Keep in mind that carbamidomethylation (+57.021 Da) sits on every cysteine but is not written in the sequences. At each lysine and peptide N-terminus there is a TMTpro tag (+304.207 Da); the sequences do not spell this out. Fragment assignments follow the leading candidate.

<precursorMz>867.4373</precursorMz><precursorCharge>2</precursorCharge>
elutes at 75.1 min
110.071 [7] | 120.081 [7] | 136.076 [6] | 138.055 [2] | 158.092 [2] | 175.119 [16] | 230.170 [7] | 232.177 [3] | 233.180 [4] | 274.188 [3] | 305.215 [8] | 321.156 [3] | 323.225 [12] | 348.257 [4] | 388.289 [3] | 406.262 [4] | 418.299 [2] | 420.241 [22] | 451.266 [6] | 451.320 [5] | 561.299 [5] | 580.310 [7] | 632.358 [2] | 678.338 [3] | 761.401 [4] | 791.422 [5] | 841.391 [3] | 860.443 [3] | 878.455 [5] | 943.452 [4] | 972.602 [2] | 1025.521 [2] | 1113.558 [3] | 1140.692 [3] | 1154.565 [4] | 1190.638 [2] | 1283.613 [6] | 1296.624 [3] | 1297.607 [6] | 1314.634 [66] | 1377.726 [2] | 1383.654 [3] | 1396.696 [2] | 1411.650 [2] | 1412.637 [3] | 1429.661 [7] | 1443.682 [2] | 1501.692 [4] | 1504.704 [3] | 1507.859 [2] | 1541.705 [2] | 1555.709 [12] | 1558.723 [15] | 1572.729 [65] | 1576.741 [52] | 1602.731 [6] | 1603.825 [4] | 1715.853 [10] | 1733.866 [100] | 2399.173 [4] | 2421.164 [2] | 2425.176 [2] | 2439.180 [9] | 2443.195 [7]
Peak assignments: imm(F) 120.081, imm(Y) 136.076, y1-NH3 158.092, y1 175.119, whole tag 305.215, y2-NH3 321.156, b1 420.241, y3 451.266, y4 580.310, b4 678.338, b5 791.422, b6-H2O 860.443, b6 878.455, y7 943.452, b7 1025.521, y9 1113.558, b8 1154.565, b9 1283.613, y11-H2O 1296.624, y11-NH3 1297.607, y11 1314.634, b10 1396.696, parent 1733.866
Top hit: N[+0.9840]NSGLSFEELYR (high)
Modified residues: deamidation on N1; Precursor mass error: +0.4 ppm; Matched intensity: 49%; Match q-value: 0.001; Protein's organism: Rattus norvegicus; Neutral mass: 1732.860 Da; Stretches of unproven order: N2-S3

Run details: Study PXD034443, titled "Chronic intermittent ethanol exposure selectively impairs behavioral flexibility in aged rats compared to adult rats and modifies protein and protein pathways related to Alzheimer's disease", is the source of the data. Taxonomy: Rattus norvegicus. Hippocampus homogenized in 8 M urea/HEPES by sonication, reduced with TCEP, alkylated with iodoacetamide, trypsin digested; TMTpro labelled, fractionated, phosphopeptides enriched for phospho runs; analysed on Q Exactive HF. Sample details: material: hippocampus; time: aged (70 weeks old at start); tmt mix: ethanol gavage and water gavage rats; fraction: 18. Proteins were cut into peptides with trypsin. The experiment used Q Exactive HF as its mass spectrometer.